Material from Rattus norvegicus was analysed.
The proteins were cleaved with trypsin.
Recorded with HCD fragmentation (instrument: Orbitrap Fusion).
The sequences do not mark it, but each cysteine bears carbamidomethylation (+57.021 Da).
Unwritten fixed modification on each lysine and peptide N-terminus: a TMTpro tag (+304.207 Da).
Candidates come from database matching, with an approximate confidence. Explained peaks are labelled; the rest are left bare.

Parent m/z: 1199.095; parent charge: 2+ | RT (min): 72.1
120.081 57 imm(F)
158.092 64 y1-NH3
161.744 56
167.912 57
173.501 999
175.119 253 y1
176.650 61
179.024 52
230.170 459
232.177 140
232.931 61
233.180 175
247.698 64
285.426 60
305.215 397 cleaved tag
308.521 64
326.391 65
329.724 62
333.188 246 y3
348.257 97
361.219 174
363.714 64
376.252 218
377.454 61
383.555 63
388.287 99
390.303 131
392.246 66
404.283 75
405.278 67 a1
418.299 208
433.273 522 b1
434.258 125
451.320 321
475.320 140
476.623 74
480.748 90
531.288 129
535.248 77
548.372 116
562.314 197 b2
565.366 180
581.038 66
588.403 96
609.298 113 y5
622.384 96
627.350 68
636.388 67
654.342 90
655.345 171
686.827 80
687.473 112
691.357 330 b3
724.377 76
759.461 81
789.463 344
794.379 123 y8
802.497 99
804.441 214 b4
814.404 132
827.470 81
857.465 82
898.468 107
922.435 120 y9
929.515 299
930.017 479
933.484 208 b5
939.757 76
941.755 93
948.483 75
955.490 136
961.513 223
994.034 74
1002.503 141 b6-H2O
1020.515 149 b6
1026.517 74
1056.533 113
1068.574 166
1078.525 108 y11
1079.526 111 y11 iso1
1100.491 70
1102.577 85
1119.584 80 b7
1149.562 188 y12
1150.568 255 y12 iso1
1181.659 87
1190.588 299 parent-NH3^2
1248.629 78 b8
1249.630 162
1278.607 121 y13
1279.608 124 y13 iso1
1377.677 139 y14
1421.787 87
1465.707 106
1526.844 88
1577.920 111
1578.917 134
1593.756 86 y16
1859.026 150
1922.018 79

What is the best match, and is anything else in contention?
QEELESVEAGVQGGAFEGTR
Estimated confidence: 99%

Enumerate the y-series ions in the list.
y1, y3, y5, y8, y9, y11, y12, y13, y14 and y16.

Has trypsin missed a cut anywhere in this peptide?
Missed cleavages: none.